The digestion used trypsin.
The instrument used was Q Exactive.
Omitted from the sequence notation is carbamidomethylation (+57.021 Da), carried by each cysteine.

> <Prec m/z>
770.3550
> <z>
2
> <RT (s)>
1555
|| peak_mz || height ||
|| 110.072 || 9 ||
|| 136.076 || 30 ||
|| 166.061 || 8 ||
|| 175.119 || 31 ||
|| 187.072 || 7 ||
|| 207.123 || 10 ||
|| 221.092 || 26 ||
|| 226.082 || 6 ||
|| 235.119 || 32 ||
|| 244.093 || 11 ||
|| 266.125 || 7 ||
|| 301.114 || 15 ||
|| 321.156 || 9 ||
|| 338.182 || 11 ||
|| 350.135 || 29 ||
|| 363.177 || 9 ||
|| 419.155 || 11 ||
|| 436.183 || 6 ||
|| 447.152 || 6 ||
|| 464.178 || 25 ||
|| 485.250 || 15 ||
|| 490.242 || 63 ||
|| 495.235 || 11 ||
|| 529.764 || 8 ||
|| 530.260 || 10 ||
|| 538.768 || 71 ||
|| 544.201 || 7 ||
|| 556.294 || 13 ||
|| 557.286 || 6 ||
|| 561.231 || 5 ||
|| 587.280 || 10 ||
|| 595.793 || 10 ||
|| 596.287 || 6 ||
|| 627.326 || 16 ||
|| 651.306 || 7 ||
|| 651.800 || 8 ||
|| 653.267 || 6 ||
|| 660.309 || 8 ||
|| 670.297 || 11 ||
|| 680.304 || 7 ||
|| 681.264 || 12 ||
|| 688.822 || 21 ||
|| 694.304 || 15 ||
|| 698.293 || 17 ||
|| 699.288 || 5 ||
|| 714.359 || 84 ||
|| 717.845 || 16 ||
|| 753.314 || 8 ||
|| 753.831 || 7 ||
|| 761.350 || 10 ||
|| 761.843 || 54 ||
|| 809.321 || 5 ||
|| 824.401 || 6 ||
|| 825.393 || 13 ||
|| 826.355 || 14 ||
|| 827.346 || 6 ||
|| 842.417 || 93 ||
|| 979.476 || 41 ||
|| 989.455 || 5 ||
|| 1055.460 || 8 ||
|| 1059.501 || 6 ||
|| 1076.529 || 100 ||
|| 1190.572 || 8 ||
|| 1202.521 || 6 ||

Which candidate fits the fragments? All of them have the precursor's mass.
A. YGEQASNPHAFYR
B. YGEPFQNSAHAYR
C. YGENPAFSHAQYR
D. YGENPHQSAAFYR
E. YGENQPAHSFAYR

Answer: D (YGENPHQSAAFYR). Count of matched b and y ions: 12 for A, 9 for B, 15 for C, 23 for D and 13 for E.

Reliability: 99%
Fragment annotation:
y9: 1076.529
y7: 842.417
y6: 714.359
y9++: 538.768
y8++: 490.242
precursor-NH3++: 761.843
y8: 979.476
int. PH: 235.119
y1: 175.119
Imm-Y: 136.076
b3: 350.135
b2: 221.092
b4: 464.178
y12++: 688.822
b6: 698.293
y5: 627.326
y3: 485.250
int. GEN: 301.114
b7: 826.355
y7-NH3: 825.393
y4: 556.294
b6-NH3: 681.264
int. EN: 244.093
y2: 338.182
a6: 670.297
int. PH-CO: 207.123
y9-NH3++: 530.260
y10++: 595.793
precursor-H2O++: 761.350
y10-NH3++: 587.280
int. PHQ: 363.177
y2-NH3: 321.156
Imm-H: 110.072
y9-H2O++: 529.764
y11++: 660.309
y10: 1190.572
y11-NH3++: 651.800
b10: 1055.460
y11-H2O++: 651.306
int. GE: 187.072
int. HQ: 266.125
y12-NH3++: 680.304
b5-NH3: 544.201
y7-H2O: 824.401
y9-NH3: 1059.501
b4-NH3: 447.152
int. EN-H2O: 226.082
a4: 436.183
b11: 1202.521
b7-NH3: 809.321
b5: 561.231